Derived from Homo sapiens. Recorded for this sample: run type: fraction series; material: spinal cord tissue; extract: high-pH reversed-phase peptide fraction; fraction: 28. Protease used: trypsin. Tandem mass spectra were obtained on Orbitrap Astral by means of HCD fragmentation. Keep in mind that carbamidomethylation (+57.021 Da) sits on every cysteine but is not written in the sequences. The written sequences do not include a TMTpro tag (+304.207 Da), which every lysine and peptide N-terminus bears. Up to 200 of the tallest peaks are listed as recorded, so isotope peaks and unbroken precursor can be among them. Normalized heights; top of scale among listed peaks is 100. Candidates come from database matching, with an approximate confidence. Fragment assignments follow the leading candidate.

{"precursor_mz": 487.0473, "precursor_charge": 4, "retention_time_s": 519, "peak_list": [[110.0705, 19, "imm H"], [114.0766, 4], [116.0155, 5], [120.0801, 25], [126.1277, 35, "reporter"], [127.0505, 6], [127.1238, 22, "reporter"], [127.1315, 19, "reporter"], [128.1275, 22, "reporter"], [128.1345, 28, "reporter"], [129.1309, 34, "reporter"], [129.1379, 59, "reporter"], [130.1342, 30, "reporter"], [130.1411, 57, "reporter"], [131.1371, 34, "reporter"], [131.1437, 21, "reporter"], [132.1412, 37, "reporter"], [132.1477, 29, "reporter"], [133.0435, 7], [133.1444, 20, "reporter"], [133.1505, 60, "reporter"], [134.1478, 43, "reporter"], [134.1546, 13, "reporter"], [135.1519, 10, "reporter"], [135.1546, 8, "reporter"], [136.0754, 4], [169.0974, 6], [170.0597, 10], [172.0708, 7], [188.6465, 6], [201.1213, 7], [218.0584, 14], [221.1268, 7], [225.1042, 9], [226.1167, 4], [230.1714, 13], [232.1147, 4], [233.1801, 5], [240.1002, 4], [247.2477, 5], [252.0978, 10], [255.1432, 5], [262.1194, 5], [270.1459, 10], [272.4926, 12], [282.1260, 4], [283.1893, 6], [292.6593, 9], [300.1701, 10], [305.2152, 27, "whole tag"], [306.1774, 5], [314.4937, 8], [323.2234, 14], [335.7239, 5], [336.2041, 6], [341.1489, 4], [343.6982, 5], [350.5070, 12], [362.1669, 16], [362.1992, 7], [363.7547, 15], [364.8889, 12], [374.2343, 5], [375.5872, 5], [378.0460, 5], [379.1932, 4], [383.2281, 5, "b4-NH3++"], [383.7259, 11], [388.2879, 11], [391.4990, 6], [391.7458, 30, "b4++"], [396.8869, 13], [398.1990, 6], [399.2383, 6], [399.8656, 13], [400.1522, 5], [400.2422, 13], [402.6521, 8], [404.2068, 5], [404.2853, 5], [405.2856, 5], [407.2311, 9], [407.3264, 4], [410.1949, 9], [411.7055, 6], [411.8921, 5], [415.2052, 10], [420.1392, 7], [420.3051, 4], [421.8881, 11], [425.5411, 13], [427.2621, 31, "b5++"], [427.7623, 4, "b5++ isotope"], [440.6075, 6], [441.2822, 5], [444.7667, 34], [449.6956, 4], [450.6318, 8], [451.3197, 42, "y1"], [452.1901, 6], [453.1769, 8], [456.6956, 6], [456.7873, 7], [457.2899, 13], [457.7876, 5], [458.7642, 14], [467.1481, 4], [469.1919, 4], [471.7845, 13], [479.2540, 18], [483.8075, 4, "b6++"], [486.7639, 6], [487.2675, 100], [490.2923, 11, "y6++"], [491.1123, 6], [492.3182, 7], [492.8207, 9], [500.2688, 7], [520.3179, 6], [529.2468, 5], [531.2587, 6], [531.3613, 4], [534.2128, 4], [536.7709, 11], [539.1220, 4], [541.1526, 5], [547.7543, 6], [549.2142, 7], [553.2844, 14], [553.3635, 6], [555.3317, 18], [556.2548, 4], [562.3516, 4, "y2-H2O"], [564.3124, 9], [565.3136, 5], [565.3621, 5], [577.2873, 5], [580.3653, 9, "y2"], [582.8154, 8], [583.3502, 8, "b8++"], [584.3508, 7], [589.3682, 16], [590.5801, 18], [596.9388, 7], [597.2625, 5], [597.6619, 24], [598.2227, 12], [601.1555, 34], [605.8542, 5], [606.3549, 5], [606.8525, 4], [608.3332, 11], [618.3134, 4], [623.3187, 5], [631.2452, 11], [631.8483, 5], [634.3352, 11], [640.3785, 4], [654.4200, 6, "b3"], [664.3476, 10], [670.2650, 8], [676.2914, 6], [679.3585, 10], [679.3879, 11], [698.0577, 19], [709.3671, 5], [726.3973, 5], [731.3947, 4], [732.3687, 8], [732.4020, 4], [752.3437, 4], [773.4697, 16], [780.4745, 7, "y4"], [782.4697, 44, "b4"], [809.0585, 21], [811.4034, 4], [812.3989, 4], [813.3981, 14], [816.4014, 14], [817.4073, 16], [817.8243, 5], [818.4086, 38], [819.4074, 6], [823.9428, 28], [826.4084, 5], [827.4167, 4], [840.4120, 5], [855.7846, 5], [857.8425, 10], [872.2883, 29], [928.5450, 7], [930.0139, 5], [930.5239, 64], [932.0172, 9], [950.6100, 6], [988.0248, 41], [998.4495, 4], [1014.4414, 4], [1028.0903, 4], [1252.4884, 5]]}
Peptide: HLVQALQASLEK 90%
Molecular formula: C75[13C]14H151N19[15N]4O24
Calculated monoisotopic mass: 1944.1653 Da
Error: -2.7 ppm
Backbone bonds with an ion: 7 of 11
From protein: Golgin subfamily A member 3 (GOLGA3, Q08378)
Protein positions: 1172-1183
Organism: Homo sapiens